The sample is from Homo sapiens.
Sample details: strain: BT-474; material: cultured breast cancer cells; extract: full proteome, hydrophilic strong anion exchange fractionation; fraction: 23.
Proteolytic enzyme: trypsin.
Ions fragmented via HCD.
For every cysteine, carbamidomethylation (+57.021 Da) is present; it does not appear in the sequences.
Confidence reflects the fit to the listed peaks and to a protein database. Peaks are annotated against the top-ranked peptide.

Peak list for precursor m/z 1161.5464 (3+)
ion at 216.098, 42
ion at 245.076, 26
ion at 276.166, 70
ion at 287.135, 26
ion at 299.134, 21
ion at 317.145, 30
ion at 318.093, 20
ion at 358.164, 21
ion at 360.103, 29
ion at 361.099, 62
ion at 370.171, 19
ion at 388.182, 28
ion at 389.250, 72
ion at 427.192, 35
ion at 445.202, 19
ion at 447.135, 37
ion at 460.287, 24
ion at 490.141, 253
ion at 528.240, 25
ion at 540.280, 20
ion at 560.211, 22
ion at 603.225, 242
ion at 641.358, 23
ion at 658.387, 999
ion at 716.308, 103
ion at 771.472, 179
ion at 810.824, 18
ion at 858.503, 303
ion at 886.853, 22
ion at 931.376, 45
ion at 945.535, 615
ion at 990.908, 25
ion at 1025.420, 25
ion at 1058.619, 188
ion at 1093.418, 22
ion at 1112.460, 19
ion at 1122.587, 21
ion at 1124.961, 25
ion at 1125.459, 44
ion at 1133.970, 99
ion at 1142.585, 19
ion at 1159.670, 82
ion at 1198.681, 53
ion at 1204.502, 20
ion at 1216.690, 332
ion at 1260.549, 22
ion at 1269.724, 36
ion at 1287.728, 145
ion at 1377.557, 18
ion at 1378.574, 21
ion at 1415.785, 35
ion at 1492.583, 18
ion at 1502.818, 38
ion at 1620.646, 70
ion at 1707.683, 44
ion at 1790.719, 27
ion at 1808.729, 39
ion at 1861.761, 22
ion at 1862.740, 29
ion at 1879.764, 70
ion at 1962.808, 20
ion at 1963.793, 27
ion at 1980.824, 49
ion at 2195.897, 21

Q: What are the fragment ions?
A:
y2 +TR: 276.166
y3 +L: 389.250
y4 +A: 460.287
y6 +PT: 658.387
y7 +I: 771.472
y8 +S: 858.503
y9 +S: 945.535
y10 +L: 1058.619
y11 +T: 1159.670
y12 +G: 1216.690
y13 +A: 1287.728
y14 +Q: 1415.785
y15 +S: 1502.818
b3 +[Carbamyl]-SDD: 361.099
b4 +E: 490.141
b5 +L: 603.225
b6 +L: 716.308
b11: 1377.557
b12 +D: 1492.583
b13 +Q: 1620.646
b13++: 810.824
b14 +S: 1707.683
b15 +T: 1808.729
b16 +A: 1879.764
b17 +T: 1980.824
b17++: 990.908
b19 +SQ: 2195.897
b20++ +A: 1133.970
y6-NH3: 641.358
y12-H2O: 1198.681
y13-H2O: 1269.724
b15-H2O: 1790.719
b16-H2O: 1861.761
b16-NH3: 1862.740
b16-H2O++: 931.376
b17-H2O: 1962.808
b17-NH3: 1963.793
b18-H2O++: 1025.420
b20-H2O++: 1124.961
b20-NH3++: 1125.459
b22-NH3++: 1204.502
b23-H2O++: 1260.549
QS internal: 216.098
DE internal: 245.076
SQA internal: 287.135
QST-H2O internal: 299.134
QST internal: 317.145
DDE internal: 360.103
QSTA internal: 388.182

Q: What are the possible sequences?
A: [Carbamyl]-SDDELLDDFFHDQSTATSQAGTLSSIPTALTR 0.99

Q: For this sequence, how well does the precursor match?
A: The m/z calculates to 1161.5446, so the error is +1.5 ppm.

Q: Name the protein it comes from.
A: E3 ubiquitin-protein ligase HUWE1 (HUWE1, Q7Z6Z7), residues 2619 to 2650.

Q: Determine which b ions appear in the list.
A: b3, b4, b5, b6, b11, b12, b13, b14, b15, b16, b17, b19 and b20.

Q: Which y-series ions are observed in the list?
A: y2, y3, y4, y6, y7, y8, y9, y10, y11, y12, y13, y14 and y15.